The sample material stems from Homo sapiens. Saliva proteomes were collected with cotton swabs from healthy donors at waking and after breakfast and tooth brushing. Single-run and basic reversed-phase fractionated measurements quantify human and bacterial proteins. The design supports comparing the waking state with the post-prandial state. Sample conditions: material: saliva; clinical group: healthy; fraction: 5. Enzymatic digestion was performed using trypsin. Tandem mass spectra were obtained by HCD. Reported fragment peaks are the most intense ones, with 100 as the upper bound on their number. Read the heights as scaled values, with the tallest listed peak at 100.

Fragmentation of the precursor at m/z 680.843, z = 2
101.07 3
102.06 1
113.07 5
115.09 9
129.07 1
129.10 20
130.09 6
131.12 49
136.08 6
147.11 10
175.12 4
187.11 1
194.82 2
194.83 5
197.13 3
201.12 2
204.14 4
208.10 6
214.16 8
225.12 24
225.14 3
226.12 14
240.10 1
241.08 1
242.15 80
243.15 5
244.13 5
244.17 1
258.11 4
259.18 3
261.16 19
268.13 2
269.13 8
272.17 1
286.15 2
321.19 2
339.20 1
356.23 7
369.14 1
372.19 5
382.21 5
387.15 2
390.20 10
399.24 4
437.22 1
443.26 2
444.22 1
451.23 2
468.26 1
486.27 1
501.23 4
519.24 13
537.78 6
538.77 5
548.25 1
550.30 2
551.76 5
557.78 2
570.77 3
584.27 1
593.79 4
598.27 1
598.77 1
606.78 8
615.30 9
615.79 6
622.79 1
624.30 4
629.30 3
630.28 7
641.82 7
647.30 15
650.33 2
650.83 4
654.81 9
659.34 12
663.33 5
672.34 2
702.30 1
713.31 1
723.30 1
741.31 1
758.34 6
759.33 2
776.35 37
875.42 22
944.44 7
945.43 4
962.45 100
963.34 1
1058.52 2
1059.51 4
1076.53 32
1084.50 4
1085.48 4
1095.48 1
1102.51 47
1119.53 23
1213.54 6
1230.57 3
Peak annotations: 147.11 (y1), 261.16 (y2), 390.20 (y3), 519.24 (y4), 647.30 (y5), 776.35 (y6), 875.42 (y7), 962.45 (y8), 1119.53 (y9), 624.30 (y10^2), 242.15 (b2), 399.24 (b3), 486.27 (b4), 129.10 (y1-H2O), 130.09 (y1-NH3), 243.15 (y2-H2O), 244.13 (y2-NH3), 372.19 (y3-H2O), 501.23 (y4-H2O), 629.30 (y5-H2O), 630.28 (y5-NH3), 758.34 (y6-H2O), 944.44 (y8-H2O), 945.43 (y8-NH3), 1102.51 (y9-NH3), 551.76 (y9-NH3^2), 1230.57 (y10-NH3), 615.30 (y10-H2O^2), 615.79 (y10-NH3^2), 225.12 (b2-NH3), 382.21 (b3-NH3), 468.26 (b4-H2O), 214.16 (a2), 187.11 (int(SV)), 240.10 (int(EQ-H2O)), 258.11 (int(EQ)), 286.15 (int(QR(cit))), 369.14 (int(EQE-H2O)), 387.15 (int(EQE)), 101.07 (imm. Q), 102.06 (imm. E)
What it could be:
* LQR(cit)SVEQEENK | almost certain, 99%
Modified residues: citrullination on R3; Calculated mass: 1359.6630 Da; Protein: Kinectin (KTN1, Q86UP2); Organism: Homo sapiens; Measured neutral mass: 1359.671 Da